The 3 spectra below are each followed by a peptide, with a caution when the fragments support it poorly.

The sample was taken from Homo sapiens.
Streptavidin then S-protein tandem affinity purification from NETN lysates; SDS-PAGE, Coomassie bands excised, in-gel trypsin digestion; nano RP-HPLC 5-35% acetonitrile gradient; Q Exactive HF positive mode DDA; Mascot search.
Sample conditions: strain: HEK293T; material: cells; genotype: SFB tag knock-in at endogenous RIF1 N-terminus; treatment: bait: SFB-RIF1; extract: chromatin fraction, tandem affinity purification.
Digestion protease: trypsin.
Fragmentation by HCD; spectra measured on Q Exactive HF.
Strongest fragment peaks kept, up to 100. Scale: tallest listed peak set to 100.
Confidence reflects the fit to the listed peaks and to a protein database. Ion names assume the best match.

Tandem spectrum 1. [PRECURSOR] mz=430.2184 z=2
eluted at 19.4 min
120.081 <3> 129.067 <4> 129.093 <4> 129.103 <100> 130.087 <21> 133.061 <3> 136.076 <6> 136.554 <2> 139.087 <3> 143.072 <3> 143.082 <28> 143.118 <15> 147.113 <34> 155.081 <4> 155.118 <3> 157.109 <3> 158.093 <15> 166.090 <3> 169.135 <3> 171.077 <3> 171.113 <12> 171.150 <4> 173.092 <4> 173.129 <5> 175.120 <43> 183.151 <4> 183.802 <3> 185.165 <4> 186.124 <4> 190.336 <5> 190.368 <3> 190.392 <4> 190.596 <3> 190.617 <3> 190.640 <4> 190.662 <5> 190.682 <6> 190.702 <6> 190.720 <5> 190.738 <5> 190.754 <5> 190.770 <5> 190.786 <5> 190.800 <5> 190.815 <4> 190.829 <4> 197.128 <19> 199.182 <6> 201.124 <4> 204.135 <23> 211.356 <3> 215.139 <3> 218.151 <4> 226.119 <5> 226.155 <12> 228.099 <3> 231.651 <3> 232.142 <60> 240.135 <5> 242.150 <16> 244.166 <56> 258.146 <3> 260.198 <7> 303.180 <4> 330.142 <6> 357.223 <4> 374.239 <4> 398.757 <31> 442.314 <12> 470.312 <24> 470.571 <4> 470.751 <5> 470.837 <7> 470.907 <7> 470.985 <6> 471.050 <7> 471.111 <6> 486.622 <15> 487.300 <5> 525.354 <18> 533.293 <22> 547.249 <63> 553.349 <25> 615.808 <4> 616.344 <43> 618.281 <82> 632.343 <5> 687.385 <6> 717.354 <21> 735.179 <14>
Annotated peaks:
y1+ +R: 175.120
y2+ +G: 232.142
y5+ +GE[Methyl]D: 547.249
y6+ +A: 618.281
y7+ +V: 717.354
b2+ +AA: 143.082
b3+ +V: 242.150
y1-H2O+: 157.109
y1-NH3+: 158.093
y3-NH3+: 330.142
Best hit: AAVAGE[Methyl]DGR - 85%
PTMs: methylation on E6
Explained intensity: 30%
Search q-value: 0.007

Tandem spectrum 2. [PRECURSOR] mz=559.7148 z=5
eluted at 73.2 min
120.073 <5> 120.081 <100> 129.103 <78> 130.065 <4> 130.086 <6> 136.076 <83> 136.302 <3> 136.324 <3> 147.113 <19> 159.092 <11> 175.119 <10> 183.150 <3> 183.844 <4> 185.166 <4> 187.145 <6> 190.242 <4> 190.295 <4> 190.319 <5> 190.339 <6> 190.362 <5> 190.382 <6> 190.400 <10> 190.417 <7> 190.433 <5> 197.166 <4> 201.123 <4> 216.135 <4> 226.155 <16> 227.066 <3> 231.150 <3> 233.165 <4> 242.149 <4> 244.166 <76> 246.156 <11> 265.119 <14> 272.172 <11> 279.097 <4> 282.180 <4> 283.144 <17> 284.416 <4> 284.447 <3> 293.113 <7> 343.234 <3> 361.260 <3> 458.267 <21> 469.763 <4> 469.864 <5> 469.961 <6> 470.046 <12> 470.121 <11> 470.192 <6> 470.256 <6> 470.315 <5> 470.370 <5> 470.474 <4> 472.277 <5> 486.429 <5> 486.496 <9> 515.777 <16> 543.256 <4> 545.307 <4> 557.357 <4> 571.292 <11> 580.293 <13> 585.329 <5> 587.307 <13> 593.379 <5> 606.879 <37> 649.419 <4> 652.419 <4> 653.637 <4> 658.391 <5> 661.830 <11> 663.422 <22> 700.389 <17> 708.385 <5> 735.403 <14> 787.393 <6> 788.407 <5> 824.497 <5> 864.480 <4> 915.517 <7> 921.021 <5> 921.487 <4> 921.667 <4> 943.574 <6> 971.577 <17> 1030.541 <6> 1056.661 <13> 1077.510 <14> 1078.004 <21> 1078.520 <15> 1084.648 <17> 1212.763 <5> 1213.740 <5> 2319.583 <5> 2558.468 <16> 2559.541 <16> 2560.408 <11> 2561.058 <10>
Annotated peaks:
y1+ +K: 147.113
y2+ +P: 244.166
y3+ +V: 343.234
y4+ +E: 472.277
y5+ +D: 587.307
y6+ +L: 700.389
y8+ +SK: 915.517
y8++: 458.267
y9+ +N[Deamidated]: 1030.541
y9++: 515.777
y10++ +E: 580.293
y11++ +Y: 661.830
b11+: 1212.763
b11++: 606.879
b12++ +L: 663.422
y1-H2O+: 129.103
y1-NH3+: 130.086
y2-H2O+: 226.155
y10-H2O++: 571.292
b5-H2O++: 272.172
a3+: 361.260
SK internal: 216.135
YE-CO internal: 265.119
PLA internal: 282.180
YE internal: 293.113
immonium F: 120.081
immonium Y: 136.076
Best hit: KIFATLTRPLALFYEN[Deamidated]SKLDEVPK - 99%
PTMs: deamidation on N16
Explained intensity: 55%
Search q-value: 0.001

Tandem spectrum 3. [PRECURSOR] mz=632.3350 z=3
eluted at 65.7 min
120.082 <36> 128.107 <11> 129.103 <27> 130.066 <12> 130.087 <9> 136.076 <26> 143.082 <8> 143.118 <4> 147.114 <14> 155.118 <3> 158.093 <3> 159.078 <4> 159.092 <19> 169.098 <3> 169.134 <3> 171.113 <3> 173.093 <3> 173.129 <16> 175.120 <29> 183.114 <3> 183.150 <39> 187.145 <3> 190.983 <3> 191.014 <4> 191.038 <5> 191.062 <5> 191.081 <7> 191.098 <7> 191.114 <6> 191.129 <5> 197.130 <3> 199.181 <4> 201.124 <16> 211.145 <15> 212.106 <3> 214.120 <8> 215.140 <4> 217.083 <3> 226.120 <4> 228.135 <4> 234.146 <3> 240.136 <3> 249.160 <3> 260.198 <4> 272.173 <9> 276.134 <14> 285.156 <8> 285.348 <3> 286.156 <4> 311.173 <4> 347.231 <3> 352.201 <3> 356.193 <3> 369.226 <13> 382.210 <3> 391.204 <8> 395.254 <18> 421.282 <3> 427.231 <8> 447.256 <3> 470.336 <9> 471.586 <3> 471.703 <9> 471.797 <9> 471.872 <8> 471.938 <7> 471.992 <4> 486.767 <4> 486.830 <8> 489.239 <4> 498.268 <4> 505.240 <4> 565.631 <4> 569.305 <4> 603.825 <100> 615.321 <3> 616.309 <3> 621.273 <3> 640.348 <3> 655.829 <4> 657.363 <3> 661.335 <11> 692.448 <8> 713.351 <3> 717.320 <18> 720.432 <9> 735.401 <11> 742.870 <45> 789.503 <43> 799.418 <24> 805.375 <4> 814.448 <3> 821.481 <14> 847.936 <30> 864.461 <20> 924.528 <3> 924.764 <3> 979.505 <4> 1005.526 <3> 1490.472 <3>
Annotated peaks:
y1+ +K: 147.114
b2+ +AA: 143.082
b3+ +A: 214.120
b4+ +A: 285.156
b5+ +A: 356.193
b6+ +A: 427.231
b7+ +A: 498.268
b8+ +A: 569.305
b9+ +A: 640.348
y1-H2O+: 129.103
y1-NH3+: 130.087
immonium F: 120.082
immonium W: 159.092
Best hit: AAAAAAAAAATAAWTGTTFTK - 50%